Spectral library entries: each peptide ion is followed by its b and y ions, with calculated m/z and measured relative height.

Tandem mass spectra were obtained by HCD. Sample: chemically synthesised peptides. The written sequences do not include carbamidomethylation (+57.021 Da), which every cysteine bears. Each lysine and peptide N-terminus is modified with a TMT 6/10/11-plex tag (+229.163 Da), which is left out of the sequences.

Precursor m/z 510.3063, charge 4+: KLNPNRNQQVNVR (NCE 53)
1. 175.119	999 [y1+]
2. 274.187	160 [y2+]
3. 294.218	380 [b1++]
4. 350.760	280 [b2++]
5. 372.212	40 [y6++]
6. 388.230	230 [y3+]
7. 394.589	30 [b6+++]
8. 407.781	909 [b3++]
9. 432.603	60 [b7+++]
10. 456.308	40 [b4++]
11. 475.289	90 [b8+++]
12. 487.299	240 [y4+]
13. 513.329	160 [b5++]
14. 587.428	100 [b1+]
15. 612.831	60 [y10++]
16. 615.357	140 [y5+]
17. 726.395	130 [y12++]
18. 743.416	90 [y6+]
19. 814.555	80 [b3+]
20. 857.459	140 [y7+]

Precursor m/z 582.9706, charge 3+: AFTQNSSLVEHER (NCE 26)
1. 175.119	200 [y1+]
2. 221.114	80 [y3++]
3. 285.635	30 [y4++]
4. 304.162	120 [y2+]
5. 335.169	220 [y5++]
6. 391.711	200 [y6++]
7. 435.227	170 [y7++]
8. 441.220	270 [y3+]
9. 448.276	220 [b2+]
10. 478.743	200 [y8++]
11. 535.765	140 [y9++]
12. 549.323	310 [b3+]
13. 570.263	719 [y4+]
14. 669.331	999 [y5+]
15. 677.382	609 [b4+]
16. 722.375	60 [b11++]
17. 723.852	30 [y12++]
18. 782.416	500 [y6+]
19. 786.896	80 [b12++]
20. 791.425	230 [b5+]
21. 869.448	639 [y7+]
22. 878.457	110 [b6+]
23. 956.480	310 [y8+]
24. 965.489	300 [b7+]
25. 1070.522	190 [y9+]
26. 1078.573	120 [b8+]
27. 1177.641	50 [b9+]
28. 1306.684	20 [b10+]

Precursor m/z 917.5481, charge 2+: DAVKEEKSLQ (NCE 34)
1. 147.076	160 [y1+]
2. 260.160	50 [y2+]
3. 345.197	999 [b1+]
4. 416.234	220 [b2+]
5. 501.305	40 [b5++]
6. 515.303	220 [b3+]
7. 565.827	50 [b6++]
8. 660.400	80 [y7++]
9. 704.450	180 [y4+]
10. 709.935	50 [y8++]
11. 744.455	350 [b7++]
12. 745.453	909 [y9++]
13. 787.971	420 [b8++]
14. 833.493	140 [y5+]
15. 844.513	470 [b9++]
16. 872.561	130 [b4+]
17. 962.536	140 [y6+]
18. 1001.603	130 [b5+]
19. 1130.646	170 [b6+]
20. 1319.793	70 [y7+]
21. 1418.862	70 [y8+]
22. 1489.899	90 [y9+]

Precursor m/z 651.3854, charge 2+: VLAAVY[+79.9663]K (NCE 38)
1. 329.239	999 [b1+]
2. 376.276	240 [y1+]
3. 395.209	30 [y4++]
4. 442.323	619 [b2+]
5. 513.360	609 [b3+]
6. 584.397	440 [b4+]
7. 619.305	360 [y2+]
8. 683.465	270 [b5+]
9. 718.374	250 [y3+]
10. 789.411	410 [y4+]
11. 860.448	360 [y5+]
12. 926.495	60 [b6+]
13. 973.532	420 [y6+]